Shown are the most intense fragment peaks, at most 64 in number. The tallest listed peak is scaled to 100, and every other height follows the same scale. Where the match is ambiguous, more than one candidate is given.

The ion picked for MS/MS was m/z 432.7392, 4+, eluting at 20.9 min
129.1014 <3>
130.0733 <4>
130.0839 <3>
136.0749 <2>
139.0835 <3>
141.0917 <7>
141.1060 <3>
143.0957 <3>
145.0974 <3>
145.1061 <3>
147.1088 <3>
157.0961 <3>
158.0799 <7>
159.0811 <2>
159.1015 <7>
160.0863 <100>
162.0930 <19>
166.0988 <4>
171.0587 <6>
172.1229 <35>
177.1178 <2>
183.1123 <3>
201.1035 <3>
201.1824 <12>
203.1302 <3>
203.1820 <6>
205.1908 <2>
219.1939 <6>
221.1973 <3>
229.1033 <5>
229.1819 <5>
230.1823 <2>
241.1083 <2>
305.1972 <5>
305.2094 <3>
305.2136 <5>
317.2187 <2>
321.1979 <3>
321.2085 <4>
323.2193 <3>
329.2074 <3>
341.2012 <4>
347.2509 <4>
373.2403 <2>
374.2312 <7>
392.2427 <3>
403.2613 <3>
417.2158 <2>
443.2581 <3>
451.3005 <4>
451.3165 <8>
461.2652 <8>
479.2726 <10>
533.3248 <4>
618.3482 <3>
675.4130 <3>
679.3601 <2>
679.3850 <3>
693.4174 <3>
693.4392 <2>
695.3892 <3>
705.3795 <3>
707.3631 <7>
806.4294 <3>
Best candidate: [iTRAQ8plex]-SSPMVQVDEK[iTRAQ8plex]
Probability correct: 90%
Modified residues: an iTRAQ 8-plex tag on the N-terminus and an iTRAQ 8-plex tag on K10
Calculated mass: 1726.9385 Da
Precursor mass error: -6.2 ppm
Explained intensity: 11%
Backbone bonds with an ion: 6 of 9
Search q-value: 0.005
Source protein: La-related protein 4 (Larp4, Q8BWW4)
Protein's organism: Mus musculus
Measured neutral mass: 1726.928 Da
Order not fixed by the main ion series: P3-M4, Q6-V7, D8-E9
Matched peaks: tag ion (305.21) | b1 (392.24) | y1 (451.32) | b2-18 (461.27) | b2 (479.27) | y3 (695.39) | b4 (707.36) | b5 (806.43)

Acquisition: Origin (species): Mus musculus. Conditions of this sample: material: cultured fibroblast cells; time: 24 h treatment; medium: DMEM with 10% fetal bovine serum; mixed in run: normal NIH-3T3 and Ras-transformed NIH-3T3 cells treated with vehicle (DMSO), geldanamycin, PU-H71 or pochoxime A. Protease: trypsin. For these measurements the instrument was TripleTOF 5600.